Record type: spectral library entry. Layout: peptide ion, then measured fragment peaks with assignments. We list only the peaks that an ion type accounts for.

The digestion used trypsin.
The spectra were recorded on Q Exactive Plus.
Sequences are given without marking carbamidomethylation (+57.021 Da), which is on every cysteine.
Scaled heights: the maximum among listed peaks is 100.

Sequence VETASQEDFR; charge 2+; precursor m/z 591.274
84.045:8 E-H2O immonium;101.071:6 Q immonium;102.055:8 E immonium;145.097:9 internal-TA-CO;173.092:18 internal-TA;175.119:21 y1
201.123:80 a2;229.117:50 b2;312.155:6 b3-H2O;322.188:36 y2;330.164:20 b3;468.216:9 y8-H2O(2+)
468.707:7 y8-NH3(2+);477.217:29 y8(2+);566.260:8 y4;694.312:10 y5;781.344:58 y6;852.382:25 y7
953.428:100 y8;1082.474:8 y9
Est. probability: 99%

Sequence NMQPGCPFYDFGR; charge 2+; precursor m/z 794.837
133.043:1 C(cam) immonium;136.075:7 Y immonium;155.081:1 internal-PG;175.118:3 y1;218.095:18 a2;229.063:4 b2-NH3
232.140:2 y2;246.090:17 b2;260.105:3 internal-MQ;283.139:3 internal-QPG;315.111:12 internal-PGC;356.137:3 b3-H2O
357.120:8 b3-NH3;374.148:24 b3;379.207:16 y3;451.213:1 y7(2+);494.235:5 y4;531.228:2 y8(2+)
608.265:8 y10(2+);657.299:5 y5;663.288:13 y11-H2O(2+);671.228:1 b6-NH3;901.416:37 y7;1061.446:3 y8
1118.468:6 y9;1198.498:2 y10-NH3;1215.522:100 y10;1326.555:4 y11-NH3;1343.579:3 y11
Est. probability: 99%

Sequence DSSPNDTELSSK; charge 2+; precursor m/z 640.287
102.055:2 E immonium;129.102:7 y1-H2O;147.113:7 y1;157.097:6 internal-SP-CO;175.071:11 a2;184.108:1 internal-PN-CO
185.056:20 b2-H2O;185.092:2 internal-SP;203.066:9 b2;212.103:8 internal-PN;231.098:2 internal-TE;234.146:7 y2
272.088:28 b3-H2O;290.100:1 b3;321.176:13 y3;327.130:5 internal-PND;414.163:1 internal-SPND;434.261:8 y4
447.212:2 y8(2+);486.736:4 y9-H2O(2+);487.229:10 y9-NH3(2+);495.741:100 y9(2+);530.251:24 y10-H2O(2+);539.257:25 y10(2+)
557.218:2 internal-PNDTE;563.300:5 y5;664.350:12 y6;670.304:1 internal-PNDTEL;779.376:16 y7;893.419:22 y8
972.455:4 y9-H2O;990.473:48 y9;1077.500:6 y10
Est. probability: 99%

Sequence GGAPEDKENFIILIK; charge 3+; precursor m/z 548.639
115.050:10 b2;120.081:23 F immonium;129.102:28 y1-H2O;130.086:19 y1-NH3;147.112:32 y1;186.087:19 b3
187.144:7 y3(2+);260.196:20 y2;340.260:3 internal-IIL;342.129:9 internal-PED;373.280:13 y3;486.364:22 y4
486.943:100 y12(3+);599.448:14 y5;616.866:16 y10(2+);672.379:14 y11-H2O(2+);681.387:12 y11(2+);721.393:4 y12-NH3(2+)
729.911:39 y12(2+);746.518:4 y6;989.606:9 y8;1232.721:4 y10;1233.717:4 y10 13C
Est. probability: 99%